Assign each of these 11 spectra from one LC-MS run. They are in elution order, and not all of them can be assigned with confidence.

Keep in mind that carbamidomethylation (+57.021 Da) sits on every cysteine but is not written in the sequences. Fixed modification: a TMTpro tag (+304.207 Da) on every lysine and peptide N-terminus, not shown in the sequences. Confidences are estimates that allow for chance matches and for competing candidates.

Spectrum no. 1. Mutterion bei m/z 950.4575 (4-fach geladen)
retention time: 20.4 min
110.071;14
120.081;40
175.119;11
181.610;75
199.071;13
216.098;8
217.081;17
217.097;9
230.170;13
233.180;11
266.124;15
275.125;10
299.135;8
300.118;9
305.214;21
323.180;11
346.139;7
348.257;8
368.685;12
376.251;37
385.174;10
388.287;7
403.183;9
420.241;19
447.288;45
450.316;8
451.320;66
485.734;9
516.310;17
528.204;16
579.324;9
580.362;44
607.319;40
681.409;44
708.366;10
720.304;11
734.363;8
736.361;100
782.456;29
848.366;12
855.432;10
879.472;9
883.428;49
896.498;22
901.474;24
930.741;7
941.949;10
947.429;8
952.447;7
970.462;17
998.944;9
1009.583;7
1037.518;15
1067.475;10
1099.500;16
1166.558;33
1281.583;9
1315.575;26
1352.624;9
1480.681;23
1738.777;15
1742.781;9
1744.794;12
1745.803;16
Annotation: y1 +K 451.320, y2 +E 580.362, y3 +T 681.409, y4 +T 782.456, y5 +N 896.498, y6 +L 1009.583, b1 +A 376.251, b2 +A 447.288, b3 +C 607.319, b4 +E 736.361, b5 +F 883.428, b6 +S 970.462, b7 +E 1099.500, b9 +TD 1315.575, b15^2 998.944, b16^2 +H 1067.475, y5-17 879.472, b6-18 952.447, a1 348.257, a3 579.324, a4 708.366, a5 855.432, int SE-18 199.071, int TN 216.098, int SE 217.081, int HQ 266.124, int HH 275.125, int PSN 299.135, int HHQ 403.183, int PSNND 528.204, immonium H 110.071, immonium F 120.081, intact tag 305.214
Best match: AACEFSETDVTNTEHHQPSNNDLNTTEK selected as M+1
Confidence in the match: fair, 80%
Other contenders: other, speculative, 20%

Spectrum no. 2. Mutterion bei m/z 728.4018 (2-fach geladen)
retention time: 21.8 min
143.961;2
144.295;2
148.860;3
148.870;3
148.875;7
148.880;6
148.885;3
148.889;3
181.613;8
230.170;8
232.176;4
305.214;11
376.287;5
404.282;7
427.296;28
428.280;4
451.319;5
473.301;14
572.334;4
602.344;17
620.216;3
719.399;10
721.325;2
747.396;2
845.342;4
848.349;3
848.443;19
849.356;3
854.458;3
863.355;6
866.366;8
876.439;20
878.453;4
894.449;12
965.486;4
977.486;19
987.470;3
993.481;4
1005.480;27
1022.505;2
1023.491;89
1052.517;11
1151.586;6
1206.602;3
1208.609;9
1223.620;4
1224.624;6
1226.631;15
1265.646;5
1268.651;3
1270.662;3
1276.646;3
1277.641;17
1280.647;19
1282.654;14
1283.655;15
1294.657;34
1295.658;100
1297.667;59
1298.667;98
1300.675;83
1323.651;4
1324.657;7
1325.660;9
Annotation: y1 +K 451.319, y2 +E[Cation:Na] 602.344, y4 +FE 878.453, y5 +S 965.486, y6 +S 1052.517, b1 +V 404.282, b5 854.458, b6 +E[Cation:Na] 1005.480, b2-18 473.301, b6-18 987.470, a1 376.287, a6 977.486, parent-18^2 719.399, intact tag 305.214
Best match: VSSFEEK, carrying a sodium ion in place of a proton (+21.982 Da) at an undetermined site
Confidence in the match: tentative, 40%
Other contenders: other, tentative, 60%

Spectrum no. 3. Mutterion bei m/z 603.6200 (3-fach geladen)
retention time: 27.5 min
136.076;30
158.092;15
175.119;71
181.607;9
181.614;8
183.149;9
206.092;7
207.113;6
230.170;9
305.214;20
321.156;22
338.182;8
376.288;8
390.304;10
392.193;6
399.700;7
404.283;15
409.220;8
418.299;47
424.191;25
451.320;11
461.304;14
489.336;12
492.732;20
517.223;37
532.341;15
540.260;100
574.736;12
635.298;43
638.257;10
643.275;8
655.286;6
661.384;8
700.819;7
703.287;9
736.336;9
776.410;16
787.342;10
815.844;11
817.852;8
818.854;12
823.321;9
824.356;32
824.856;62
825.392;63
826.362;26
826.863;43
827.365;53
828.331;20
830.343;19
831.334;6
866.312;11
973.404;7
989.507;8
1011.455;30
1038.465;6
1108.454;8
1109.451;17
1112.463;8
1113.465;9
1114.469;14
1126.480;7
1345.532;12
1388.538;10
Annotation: y1 +R 175.119, y2 +Y 338.182, y3 +A 409.220, y4 +M 540.260, y5 +D 655.286, y7 +GI 825.392, y9 +AD 1011.455, y10^2 +D[Cation:Na] 574.736, y13^2 +GAE 703.287, b1 +V 404.283, b2 +G 461.304, b3 +A 532.341, b4 +E 661.384, y1-17 158.092, y2-17 321.156, y3-17 392.193, y5-17 638.257, y13-17 1388.538, a1 376.288, immonium Y 136.076, intact tag 305.214
Best match: VGAEDADGIDMAYR plus a sodium ion in place of a proton (+21.982 Da), site not determined
Confidence in the match: good, 90%

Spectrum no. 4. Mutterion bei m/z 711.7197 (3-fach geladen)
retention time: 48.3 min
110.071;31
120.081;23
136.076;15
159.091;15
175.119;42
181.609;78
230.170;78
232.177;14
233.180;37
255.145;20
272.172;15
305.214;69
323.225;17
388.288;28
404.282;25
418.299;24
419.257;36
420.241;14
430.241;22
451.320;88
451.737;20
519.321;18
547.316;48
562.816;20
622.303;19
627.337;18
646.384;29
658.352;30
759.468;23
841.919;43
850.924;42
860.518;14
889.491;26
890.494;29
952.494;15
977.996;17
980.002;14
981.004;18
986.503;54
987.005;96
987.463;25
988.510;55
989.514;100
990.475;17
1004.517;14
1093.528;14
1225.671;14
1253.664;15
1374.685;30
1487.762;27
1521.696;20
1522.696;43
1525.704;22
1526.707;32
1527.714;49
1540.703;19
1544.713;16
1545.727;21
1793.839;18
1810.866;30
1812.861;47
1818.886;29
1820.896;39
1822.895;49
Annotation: y1 +K 451.320, y8 1374.685, y9 +L 1487.762, b1 +N 419.257, b2 +Q 547.316, b3 +V 646.384, b4 +L 759.468, b5 +T 860.518, b8 +LEE[Cation:Na] 1253.664, a2 519.321, a8 1225.671, immonium W 159.091, intact tag 305.214
Best match: NQVLTLEEWQDK, carrying a sodium ion in place of a proton (+21.982 Da) at an undetermined site
Confidence in the match: good, 90%

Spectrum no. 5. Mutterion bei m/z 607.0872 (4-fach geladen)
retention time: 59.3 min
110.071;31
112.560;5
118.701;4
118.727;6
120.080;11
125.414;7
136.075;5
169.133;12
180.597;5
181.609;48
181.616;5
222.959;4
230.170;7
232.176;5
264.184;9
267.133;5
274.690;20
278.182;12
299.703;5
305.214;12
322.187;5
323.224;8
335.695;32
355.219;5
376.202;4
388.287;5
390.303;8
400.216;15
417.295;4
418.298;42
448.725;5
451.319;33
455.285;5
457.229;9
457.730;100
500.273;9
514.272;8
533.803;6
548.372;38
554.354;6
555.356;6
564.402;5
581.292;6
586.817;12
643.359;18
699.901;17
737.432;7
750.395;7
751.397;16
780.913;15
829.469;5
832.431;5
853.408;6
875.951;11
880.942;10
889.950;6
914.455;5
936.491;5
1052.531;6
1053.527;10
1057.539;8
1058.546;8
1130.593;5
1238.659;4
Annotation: y1 +K 451.319, y2 +P 548.372, y2^2 274.690, y8^2 586.817, y9^2 +L 643.359, y10^2 +L 699.901, b1 +L 418.298, b2 +H 555.356, b2^2 278.182, b3^2 +D 335.695, b4^2 +E 400.216, b5 +D 914.455, b5^2 457.730, b6^2 +L 514.272, b11^2 780.913, b13^2 +MS 889.950, b5-18^2 448.725, b13-18^2 880.942, a1 390.303, int DLLL 455.285, immonium H 110.071, intact tag 305.214
Best match: LHDEDLLLVEGMSVPK + a sodium ion in place of a proton (+21.982 Da) (site open)
Confidence in the match: good, 90%

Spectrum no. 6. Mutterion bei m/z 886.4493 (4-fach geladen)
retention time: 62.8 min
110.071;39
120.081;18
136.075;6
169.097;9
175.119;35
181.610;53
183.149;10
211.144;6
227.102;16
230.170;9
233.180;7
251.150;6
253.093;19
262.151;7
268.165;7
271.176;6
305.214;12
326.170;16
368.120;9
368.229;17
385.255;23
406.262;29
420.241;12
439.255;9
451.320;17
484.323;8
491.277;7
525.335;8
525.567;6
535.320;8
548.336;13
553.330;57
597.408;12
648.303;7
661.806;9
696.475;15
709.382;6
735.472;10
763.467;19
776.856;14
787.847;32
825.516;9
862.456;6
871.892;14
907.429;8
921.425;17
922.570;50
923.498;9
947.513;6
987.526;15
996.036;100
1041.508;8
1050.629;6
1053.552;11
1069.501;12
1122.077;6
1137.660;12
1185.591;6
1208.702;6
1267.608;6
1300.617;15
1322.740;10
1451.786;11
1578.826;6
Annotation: no ion series assigned
Best match: no reliable match

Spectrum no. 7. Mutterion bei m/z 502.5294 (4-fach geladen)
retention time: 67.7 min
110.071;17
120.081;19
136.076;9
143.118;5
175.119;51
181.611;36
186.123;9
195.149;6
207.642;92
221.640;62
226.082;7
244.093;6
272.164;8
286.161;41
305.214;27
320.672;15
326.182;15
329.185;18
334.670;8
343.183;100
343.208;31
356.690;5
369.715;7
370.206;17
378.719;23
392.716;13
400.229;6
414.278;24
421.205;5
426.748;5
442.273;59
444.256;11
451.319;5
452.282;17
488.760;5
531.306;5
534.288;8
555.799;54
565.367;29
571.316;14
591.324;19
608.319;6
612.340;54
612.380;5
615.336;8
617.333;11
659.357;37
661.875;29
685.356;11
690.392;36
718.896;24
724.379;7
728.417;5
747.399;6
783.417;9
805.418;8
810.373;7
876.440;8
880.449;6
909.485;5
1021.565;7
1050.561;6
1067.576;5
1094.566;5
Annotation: no ion series assigned
Best match: none found

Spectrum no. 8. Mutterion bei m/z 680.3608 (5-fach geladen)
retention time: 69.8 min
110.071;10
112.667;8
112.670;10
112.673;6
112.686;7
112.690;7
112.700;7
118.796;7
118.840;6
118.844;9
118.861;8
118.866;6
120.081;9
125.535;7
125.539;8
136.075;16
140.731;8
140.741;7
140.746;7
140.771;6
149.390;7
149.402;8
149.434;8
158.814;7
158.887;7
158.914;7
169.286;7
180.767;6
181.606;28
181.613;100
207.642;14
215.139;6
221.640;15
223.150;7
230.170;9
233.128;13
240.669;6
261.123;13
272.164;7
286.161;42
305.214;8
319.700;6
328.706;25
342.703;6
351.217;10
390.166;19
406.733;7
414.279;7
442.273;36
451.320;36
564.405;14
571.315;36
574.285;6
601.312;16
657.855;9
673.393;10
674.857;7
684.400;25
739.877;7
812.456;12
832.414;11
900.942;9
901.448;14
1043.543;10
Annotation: y1 +K 451.320, y2 +I 564.405, y8^2 674.857, y10^2 +WE 832.414, y11^2 +H 900.942, b1 +H 442.273, b1^2 221.640, b2 +E 571.315, b2^2 286.161, b3 +I 684.400, b3^2 342.703, b4 +Q 812.456, b4^2 406.733, b7^2 +PYE 601.312, b8^2 +I 657.855, a1 414.279, int PYE 390.166, int PYEIA 574.285, immonium H 110.071, immonium Y 136.075, intact tag 305.214, y11^2 iso1 901.448
Best match: HEIQPYEIALVHWENEELNYIK and a sodium ion in place of a proton (+21.982 Da), position not fixed by the fragments
Confidence in the match: good, 90%

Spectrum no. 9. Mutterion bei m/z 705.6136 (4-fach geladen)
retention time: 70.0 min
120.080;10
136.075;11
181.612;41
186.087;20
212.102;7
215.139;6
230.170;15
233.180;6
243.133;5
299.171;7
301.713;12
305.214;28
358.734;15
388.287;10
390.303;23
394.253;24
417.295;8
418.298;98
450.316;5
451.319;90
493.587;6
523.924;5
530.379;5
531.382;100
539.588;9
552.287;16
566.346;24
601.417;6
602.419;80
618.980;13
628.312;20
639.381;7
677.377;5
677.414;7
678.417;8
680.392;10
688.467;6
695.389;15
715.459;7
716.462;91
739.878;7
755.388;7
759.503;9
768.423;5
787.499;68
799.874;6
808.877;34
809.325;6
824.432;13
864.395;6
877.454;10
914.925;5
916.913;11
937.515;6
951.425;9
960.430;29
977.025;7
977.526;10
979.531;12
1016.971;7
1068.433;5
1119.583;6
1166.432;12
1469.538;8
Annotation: y1 +K 451.319, y2 +D 566.346, y3 +E 695.389, y4 +E 824.432, y5 +I 937.515, y13^2 916.913, y14^2 +S 960.430, y15^2 +L 1016.971, b1 +I 418.298, b2 +I 531.382, b3 +A 602.419, b4 +N 716.462, b5 +A 787.499, y3-18 677.377, y7-18 1119.583, y12-18^2 864.395, y14-18^2 951.425, a1 390.303, a4 688.467, a5 759.503, int AN 186.087, int EI-28 215.139, int EI 243.133, int IAN 299.171, intact tag 305.214
Best match: IIANALSSEPACLAEIEEDK with a calcium ion in place of two protons (+37.947 Da) (unlocalised)
Confidence in the match: good, 90%

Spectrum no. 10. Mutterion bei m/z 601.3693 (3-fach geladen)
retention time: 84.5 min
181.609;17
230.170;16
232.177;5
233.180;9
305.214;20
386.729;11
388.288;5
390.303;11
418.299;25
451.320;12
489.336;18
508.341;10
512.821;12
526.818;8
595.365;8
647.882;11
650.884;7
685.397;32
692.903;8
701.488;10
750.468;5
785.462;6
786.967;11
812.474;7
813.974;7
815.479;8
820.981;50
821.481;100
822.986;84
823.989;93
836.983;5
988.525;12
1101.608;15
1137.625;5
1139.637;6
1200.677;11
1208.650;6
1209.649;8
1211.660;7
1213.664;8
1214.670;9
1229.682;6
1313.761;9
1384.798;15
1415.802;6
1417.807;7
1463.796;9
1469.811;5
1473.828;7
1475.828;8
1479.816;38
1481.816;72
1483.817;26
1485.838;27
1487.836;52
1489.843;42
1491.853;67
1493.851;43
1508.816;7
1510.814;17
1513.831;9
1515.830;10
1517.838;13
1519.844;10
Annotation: y1 +K 451.320, y2 +G 508.341, y4^2 +LE[Cation:Na] 386.729, y6 +SE 988.525, y7 +I 1101.608, y8 +V 1200.677, y9 +L 1313.761, y10 +A 1384.798, y10^2 692.903, b1 +L 418.299, b2 +A 489.336, b4 +LV 701.488, a1 390.303, parent-18^3 595.365, intact tag 305.214
Best match: LALVISELEGK, carrying a sodium ion in place of a proton (+21.982 Da) at an undetermined site
Confidence in the match: tentative, 40%
Other contenders: other, tentative, 60%

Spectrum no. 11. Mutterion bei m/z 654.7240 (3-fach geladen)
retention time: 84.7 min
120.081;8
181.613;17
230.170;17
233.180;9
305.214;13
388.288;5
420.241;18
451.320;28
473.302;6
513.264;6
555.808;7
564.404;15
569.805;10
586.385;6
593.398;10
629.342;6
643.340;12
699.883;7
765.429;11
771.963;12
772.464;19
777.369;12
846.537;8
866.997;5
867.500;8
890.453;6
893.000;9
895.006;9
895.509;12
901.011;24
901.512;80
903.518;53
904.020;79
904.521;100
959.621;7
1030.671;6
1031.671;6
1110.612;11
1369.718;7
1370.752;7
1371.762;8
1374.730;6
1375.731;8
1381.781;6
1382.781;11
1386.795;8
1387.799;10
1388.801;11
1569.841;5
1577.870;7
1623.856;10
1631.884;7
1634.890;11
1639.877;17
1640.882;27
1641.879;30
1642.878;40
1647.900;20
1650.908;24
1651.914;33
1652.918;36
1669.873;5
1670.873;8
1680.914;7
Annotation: no ion series assigned
Best match: not identified

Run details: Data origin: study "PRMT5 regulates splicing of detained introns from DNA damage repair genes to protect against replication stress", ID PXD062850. The sample material stems from Homo sapiens. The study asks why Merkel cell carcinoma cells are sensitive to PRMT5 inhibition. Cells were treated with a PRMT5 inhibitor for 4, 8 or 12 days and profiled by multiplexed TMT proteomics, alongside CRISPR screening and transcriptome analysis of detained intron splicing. Digestion enzyme: trypsin. Instrument: Orbitrap Eclipse, HCD.